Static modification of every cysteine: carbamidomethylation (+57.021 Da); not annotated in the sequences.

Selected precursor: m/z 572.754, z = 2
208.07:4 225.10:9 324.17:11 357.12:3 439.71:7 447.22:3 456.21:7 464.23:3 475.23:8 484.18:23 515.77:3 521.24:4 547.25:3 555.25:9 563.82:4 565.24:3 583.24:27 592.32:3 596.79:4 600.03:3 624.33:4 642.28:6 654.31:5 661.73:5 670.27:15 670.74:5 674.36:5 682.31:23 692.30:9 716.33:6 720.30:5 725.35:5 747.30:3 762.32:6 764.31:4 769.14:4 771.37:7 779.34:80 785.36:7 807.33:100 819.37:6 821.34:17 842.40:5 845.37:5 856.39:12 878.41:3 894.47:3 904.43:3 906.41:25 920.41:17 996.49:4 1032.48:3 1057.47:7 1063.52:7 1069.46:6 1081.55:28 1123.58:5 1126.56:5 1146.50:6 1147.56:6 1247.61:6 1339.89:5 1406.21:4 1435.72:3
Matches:
* SHVCWHVYG, probability 99%
Modifications: only the fixed ones; Theoretical neutral mass: 1143.4920 Da; Explained intensity: 55%; Precursor neutral mass: 1143.493 Da
Peak identities:
- 807.33: b6
- 779.34: a6
- 583.24: internal-HVCW
- 906.41: b7
- 484.18: internal-CWH
- 920.41: y7
- 821.34: y6
- 670.27: b5
- 324.17: b3
- 225.10: b2
- 475.23: y4
- 1057.47: y8
- 1069.46: b8
- 642.28: a5
- 878.41: a7

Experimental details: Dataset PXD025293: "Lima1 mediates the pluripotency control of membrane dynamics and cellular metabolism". The sample material stems from Mus musculus. Experimental condition: treatment: proximity-dependent biotinylation of Lima1 interactors; extract: anti-biotin antibody enrichment of biotinylated peptides. The digestion used trypsin. Note that the instrument was timsTOF Pro. The software merged each recognised isotope cluster into one peak at charge 1.